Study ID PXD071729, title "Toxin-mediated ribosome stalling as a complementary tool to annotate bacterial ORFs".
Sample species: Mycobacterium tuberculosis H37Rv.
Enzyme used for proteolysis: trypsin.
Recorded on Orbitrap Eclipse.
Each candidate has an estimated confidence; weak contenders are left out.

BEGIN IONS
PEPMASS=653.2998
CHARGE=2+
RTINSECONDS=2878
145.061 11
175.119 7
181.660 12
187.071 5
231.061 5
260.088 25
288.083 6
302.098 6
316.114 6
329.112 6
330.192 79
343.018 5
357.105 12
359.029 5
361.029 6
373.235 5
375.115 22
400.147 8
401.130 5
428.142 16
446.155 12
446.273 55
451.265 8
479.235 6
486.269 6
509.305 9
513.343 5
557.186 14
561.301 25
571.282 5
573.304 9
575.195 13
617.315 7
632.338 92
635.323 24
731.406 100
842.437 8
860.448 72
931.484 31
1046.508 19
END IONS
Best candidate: SGDDAEVADGLTR, secure
Modified residues: none; Formula: C51H84N16O24; Precursor error: +0.5 ppm; Bonds covered: 9 of 12; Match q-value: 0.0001; Taxon: Mycobacterium tuberculosis; Observed mass: 1304.585 Da; Order taken from the database: S1-G2, G10-T12
Labelled peaks: 145.061 b2, 175.119 y1, 187.071 internal DA, 231.061 internal DD, 260.088 b3, 288.083 internal GDD, 302.098 internal DDA, 316.114 internal DAE, 357.105 b4-H2O, 375.115 b4, 428.142 b5-H2O, 446.155 b5, 446.273 y4, 557.186 b6-H2O, 561.301 y5, 575.195 b6, 632.338 y6, 731.406 y7, 842.437 y8-H2O, 860.448 y8, 931.484 y9, 1046.508 y10